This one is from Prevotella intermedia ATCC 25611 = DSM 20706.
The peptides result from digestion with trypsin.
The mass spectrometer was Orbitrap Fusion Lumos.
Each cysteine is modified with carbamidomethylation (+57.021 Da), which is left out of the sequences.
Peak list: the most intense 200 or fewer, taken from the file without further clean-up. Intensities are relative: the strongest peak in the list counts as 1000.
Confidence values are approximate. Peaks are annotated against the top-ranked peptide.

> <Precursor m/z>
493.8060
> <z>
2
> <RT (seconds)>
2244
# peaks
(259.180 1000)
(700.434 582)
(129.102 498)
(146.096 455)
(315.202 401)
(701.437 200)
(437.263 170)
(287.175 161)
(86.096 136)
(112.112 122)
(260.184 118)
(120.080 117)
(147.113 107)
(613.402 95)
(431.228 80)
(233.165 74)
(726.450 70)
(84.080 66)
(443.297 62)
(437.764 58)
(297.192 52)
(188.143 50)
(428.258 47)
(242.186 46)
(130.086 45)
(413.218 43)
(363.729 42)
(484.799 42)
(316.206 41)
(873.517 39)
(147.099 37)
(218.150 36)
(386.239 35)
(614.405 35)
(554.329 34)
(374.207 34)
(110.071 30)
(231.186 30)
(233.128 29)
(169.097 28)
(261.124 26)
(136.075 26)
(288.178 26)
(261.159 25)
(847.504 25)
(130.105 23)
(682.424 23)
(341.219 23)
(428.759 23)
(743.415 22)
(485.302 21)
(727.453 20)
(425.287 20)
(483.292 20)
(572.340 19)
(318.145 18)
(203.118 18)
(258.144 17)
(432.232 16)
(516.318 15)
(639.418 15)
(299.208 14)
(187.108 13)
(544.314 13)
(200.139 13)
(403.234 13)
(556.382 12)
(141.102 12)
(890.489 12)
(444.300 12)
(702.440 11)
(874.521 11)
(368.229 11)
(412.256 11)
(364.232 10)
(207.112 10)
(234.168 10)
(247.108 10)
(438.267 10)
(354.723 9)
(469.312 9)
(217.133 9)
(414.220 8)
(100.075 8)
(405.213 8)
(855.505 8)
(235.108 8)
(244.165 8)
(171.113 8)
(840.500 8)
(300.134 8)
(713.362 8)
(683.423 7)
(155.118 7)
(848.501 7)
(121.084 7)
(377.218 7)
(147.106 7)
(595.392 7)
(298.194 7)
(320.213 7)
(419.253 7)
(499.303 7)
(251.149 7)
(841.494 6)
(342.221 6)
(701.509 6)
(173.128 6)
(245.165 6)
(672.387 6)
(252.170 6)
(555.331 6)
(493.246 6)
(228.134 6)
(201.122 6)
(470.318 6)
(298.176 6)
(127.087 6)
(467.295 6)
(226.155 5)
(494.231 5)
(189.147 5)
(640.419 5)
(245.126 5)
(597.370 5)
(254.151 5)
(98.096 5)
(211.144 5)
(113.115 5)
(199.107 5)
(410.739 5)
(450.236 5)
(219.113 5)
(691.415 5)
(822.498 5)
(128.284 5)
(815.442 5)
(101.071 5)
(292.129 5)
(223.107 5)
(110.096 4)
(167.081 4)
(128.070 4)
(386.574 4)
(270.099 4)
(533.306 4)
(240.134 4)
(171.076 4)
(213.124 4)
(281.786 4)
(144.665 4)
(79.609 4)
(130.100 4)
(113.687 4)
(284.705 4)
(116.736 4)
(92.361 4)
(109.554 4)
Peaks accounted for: no assignments
Assignment: not identified
Measured neutral mass: 985.597 Da